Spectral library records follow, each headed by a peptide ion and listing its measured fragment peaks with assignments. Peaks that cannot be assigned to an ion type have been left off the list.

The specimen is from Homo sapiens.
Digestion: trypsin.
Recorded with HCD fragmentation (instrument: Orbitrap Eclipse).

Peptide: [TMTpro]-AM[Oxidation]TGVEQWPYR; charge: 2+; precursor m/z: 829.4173
159.091=4.84 = imm(W)
175.118=8.14 = y1
305.213=5.68 = intact tag
321.154=2.38 = y2-NH3
348.255=7.37 = a1
376.250=9.56 = b1
418.207=12.39 = y3-NH3
435.233=7.69 = y3
459.287=2.00 = b2-CH4SO
604.286=3.58 = y4-NH3
617.355=2.37 = b4-CH4SO
621.312=4.40 = y4
716.423=3.40 = b5-CH4SO
749.370=11.73 = y5
780.421=2.07 = b5
797.418=100.00 = precursor-CH4SO^2
845.466=5.04 = b6-CH4SO
878.412=1.76 = y6
909.463=2.11 = b6
973.523=6.19 = b7-CH4SO
1034.501=24.73 = y8
1037.522=3.16 = b7
1118.522=3.25 = y9-NH3
1135.548=8.91 = y9
1159.602=2.75 = b8-CH4SO
1218.585=10.82 = y10-CH4SO
Match probability: 99%

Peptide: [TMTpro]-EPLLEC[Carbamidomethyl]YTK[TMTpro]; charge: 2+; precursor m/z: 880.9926
136.075=2.67 = imm(Y)
183.149=11.98 = internal PL-CO
211.144=17.02 = internal PL
290.080=2.78 = internal EC[Carbamidomethyl]
305.214=24.56 = intact tag
324.228=7.70 = internal PLL
403.164=4.54 = internal LEC[Carbamidomethyl]
406.261=36.57 = a1
434.256=100.00 = b1
451.319=28.96 = y1
453.270=9.06 = internal PLLE
531.309=8.62 = b2
552.367=24.04 = y2
613.300=5.05 = internal PLLEC[Carbamidomethyl]
616.398=15.19 = a3
644.393=25.12 = b3
715.429=14.10 = y3
729.481=4.99 = a4
757.476=14.29 = b4
776.364=2.47 = internal PLLEC[Carbamidomethyl]Y
875.459=22.40 = y4
886.518=13.61 = b5
986.491=3.02 = y5-H2O
1004.501=15.70 = y5
1018.554=3.92 = a6
1046.548=9.00 = b6
1117.585=10.75 = y6
1209.610=5.01 = b7
1230.671=2.76 = y7
1327.721=28.17 = y8
Match probability: 99%

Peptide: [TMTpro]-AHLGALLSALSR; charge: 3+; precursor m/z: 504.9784
110.071=37.55 = imm(H)
242.150=18.58 = internal LGA
257.158=62.26 = b2^2
313.701=24.91 = b3^2
342.211=81.37 = b4^2
348.255=29.16 = a1
376.251=100.00 = b1
377.730=63.74 = b5^2
513.310=69.11 = b2
533.303=29.50 = y5
646.388=30.26 = y6
887.529=32.24 = y9
Match probability: 99%

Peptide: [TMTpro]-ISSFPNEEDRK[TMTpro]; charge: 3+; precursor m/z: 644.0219
120.081=30.07 = imm(F)
304.214=48.29 = y2^2
305.214=61.89 = intact tag
390.303=38.03 = a1
418.298=58.01 = b1
426.248=11.34 = y4^2
451.319=64.58 = y1
505.331=14.57 = b2
574.352=18.68 = b3-H2O
585.216=10.92 = internal PNEED
590.393=17.57 = y2-NH3
592.362=46.46 = b3
596.319=24.08 = y7^2
607.420=32.99 = y2
711.436=25.22 = a4
721.420=16.55 = b4-H2O
739.431=52.40 = b4
756.884=33.74 = y10^2
1174.600=17.64 = y7-NH3
1191.626=100.00 = y7
1425.726=17.96 = y9
1512.761=39.01 = y10
Match probability: 99%